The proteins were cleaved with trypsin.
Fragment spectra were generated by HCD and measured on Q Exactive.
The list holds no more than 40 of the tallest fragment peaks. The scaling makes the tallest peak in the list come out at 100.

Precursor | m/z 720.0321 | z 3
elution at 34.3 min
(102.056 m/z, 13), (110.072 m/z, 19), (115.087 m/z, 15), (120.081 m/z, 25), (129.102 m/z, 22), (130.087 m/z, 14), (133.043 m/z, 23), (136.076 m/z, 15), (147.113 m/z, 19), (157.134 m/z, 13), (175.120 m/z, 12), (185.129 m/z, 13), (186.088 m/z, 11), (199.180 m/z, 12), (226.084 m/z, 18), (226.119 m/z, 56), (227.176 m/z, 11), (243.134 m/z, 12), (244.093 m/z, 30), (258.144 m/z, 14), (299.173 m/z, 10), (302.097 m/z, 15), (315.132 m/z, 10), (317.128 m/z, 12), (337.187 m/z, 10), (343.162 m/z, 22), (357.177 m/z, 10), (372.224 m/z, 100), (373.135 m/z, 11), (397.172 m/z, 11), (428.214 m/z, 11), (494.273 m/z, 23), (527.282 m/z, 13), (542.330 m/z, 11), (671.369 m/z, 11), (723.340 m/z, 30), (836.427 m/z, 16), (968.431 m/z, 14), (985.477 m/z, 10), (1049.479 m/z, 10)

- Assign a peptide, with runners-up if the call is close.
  {"LANEVLLENIC[Carbamidomethyl]AM[Oxidation]EGLPQK": "99%"}

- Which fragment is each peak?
  102.06 → Imm-E
129.10 → y1-H2O
130.09 → y1-NH3
133.04 → Imm-C(cam)
147.11 → y1
157.13 → a2
185.13 → b2
258.14 → y2-NH3
299.17 → b3
315.13 → internal ANE
343.16 → internal NEV
357.18 → internal LEN
372.22 → y3
428.21 → b4
527.28 → b5
542.33 → y5
671.37 → y6
985.48 → y9-CH4SO
1049.48 → y9
Probable second peptide in the scan: VC[Carbamidomethyl]GLC[Carbamidomethyl]GNFDDNAINDFATR (3+), giving y1 175.12, b3 317.13, y4 494.27, y6 723.34, y7 836.43